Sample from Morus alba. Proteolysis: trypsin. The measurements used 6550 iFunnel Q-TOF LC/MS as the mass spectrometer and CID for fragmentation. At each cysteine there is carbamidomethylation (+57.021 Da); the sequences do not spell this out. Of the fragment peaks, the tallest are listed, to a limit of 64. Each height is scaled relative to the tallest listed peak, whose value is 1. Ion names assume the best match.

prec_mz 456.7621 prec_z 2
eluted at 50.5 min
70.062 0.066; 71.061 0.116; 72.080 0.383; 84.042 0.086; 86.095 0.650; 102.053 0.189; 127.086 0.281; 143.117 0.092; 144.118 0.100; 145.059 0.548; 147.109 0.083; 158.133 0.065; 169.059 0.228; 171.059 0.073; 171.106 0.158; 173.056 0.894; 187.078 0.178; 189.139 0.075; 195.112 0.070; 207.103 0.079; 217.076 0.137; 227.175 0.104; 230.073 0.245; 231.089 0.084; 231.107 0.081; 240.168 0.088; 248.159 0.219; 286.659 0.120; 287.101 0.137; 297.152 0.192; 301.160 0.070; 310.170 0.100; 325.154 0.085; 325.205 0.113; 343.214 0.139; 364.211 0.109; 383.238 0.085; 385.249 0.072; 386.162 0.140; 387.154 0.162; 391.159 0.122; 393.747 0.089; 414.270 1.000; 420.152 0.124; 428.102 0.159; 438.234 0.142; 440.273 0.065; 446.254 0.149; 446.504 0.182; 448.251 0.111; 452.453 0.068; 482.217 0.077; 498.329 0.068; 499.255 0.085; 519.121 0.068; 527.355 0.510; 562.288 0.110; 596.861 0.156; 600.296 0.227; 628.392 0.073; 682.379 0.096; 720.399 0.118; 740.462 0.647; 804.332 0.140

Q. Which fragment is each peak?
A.
414.270 y4
527.355 y5
740.462 y8
173.056 b1
230.073 b2
287.101 b3
386.162 b4
499.255 b5
145.059 a1
448.251 parent-NH3^2+
70.062 imm. P
72.080 imm. V
86.095 imm. L/I

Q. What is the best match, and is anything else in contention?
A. [Carbamyl]-EGGVLPGIK
Confidence: 90%
Alternative assignments: none

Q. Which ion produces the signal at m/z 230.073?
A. The ion b2 accounts for m/z 230.073: the first 2 residues (EG), charge 1+.